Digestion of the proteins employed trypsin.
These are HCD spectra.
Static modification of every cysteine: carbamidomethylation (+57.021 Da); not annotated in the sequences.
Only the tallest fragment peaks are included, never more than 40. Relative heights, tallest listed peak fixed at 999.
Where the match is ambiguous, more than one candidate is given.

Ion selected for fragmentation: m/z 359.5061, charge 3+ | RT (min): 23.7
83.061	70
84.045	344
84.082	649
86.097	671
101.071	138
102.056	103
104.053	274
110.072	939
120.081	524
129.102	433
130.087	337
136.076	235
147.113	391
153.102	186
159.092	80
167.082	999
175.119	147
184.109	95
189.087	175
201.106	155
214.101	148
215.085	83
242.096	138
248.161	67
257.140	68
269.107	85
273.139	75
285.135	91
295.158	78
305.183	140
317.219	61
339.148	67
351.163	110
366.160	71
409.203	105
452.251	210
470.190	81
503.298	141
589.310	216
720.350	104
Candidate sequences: {"QMPMHFGTK": "very strong"}
Intensity explained: 62% | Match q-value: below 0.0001 | Measured neutral mass: 1075.496 Da | Order not fixed by the main ion series: Q1-M2
Assignments: imm Q-NH3 at 84.045; imm K-NH3 at 84.082; a1 at 101.071; imm M at 104.053; imm H at 110.072; imm F at 120.081; y1-H2O at 129.102; y1-NH3 at 130.087; y1 at 147.113; b2-H2O at 242.096; y2 at 248.161; internal HF-CO at 257.140; internal MH at 269.107; y7^3 at 273.139; internal HF at 285.135; y5^2 at 295.158; y3 at 305.183; b3-H2O at 339.148; internal PMH at 366.160; y7^2 at 409.203; y4 at 452.251; b4-H2O at 470.190; y5 at 589.310; y6 at 720.350